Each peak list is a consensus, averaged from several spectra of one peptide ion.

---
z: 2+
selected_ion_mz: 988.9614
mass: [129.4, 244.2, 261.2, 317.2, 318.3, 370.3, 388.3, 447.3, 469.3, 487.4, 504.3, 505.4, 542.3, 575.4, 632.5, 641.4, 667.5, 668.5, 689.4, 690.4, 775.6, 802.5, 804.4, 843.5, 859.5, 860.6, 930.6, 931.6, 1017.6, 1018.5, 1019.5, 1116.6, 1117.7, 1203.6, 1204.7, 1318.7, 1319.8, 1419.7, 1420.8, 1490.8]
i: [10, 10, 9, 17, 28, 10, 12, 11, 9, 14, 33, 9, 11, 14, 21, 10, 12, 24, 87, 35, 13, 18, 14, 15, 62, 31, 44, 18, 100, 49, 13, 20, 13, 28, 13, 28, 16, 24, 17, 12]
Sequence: VASGGDATDSVSAGIGGAGEGGGK
Est. probability: 0.99
Mods: none
Molecular formula: C78H129N25O35
Theoretical neutral mass: 1975.9083 Da
Intensity explained: 85%
Interpreted peaks:
y13	1017.6
y9	689.4
y11	859.5
y13 isotope	1018.5
y12	930.6
y9 isotope	690.4
y6	504.3
y11 isotope	860.6
y4	318.3
y15	1203.6
y16	1318.7
y17	1419.7
y8	632.5
y14	1116.6
y10	802.5
y12 isotope	931.6
y17 isotope	1420.8
y16 isotope	1319.8
b10-H2O	843.5
y7	575.4
b6	487.4
y15 isotope	1204.7
y14 isotope	1117.7
y18	1490.8
y5	447.3
y3-NH3	244.2
b8-H2O	641.4
y3	261.2
y6 isotope	505.4
b6-H2O	469.3

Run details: The sample was prepared from Zea mays. Peptides were fragmented with HCD. Low-resolution MS/MS; allow 0.5 m/z on fragment masses.